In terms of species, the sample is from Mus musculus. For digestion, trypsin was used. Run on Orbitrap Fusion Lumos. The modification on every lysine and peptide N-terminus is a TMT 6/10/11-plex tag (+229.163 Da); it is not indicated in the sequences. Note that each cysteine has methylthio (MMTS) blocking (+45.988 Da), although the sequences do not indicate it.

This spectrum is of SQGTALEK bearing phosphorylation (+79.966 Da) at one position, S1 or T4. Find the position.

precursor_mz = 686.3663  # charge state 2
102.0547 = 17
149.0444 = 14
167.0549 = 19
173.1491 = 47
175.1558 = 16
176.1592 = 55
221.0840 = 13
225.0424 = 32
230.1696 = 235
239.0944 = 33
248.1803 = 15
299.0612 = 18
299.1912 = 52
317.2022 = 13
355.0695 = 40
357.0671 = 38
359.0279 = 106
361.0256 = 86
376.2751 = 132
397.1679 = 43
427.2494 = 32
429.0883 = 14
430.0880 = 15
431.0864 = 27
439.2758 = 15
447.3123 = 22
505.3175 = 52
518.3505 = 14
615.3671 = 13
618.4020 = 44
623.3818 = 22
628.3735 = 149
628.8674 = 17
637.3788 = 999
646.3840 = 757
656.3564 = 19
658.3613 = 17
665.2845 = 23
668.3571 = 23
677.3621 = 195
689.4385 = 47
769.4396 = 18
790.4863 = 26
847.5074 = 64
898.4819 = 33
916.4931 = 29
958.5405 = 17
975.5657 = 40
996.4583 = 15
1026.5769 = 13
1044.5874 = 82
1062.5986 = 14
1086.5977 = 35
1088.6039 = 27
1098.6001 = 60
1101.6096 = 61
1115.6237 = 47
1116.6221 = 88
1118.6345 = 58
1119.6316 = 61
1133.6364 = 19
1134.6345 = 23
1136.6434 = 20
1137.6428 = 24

b1 at 397.1679, y6 at 847.5074 and y7 at 975.5657 will fit S1 but will not fit T4. The modification sits at S1, so the peptide is S[Phospho]QGTALEK.

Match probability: 99%
Marked peaks: 637.3788 [p-98(2+)], 230.1696 [whole tag], 677.3621 [p-18(2+)], 376.2751 [y1], 847.5074 [y6], 505.3175 [y2], 689.4385 [y4], 618.4020 [y3], 397.1679 [b1], 975.5657 [y7], 898.4819 [b7-98], 427.2494 [b2-98], 790.4863 [y5], 665.2845 [b4-18], 656.3564 [b5-98], 769.4396 [b6-98], 102.0547 [imm. E], 958.5405 [y7-17], 996.4583 [b7]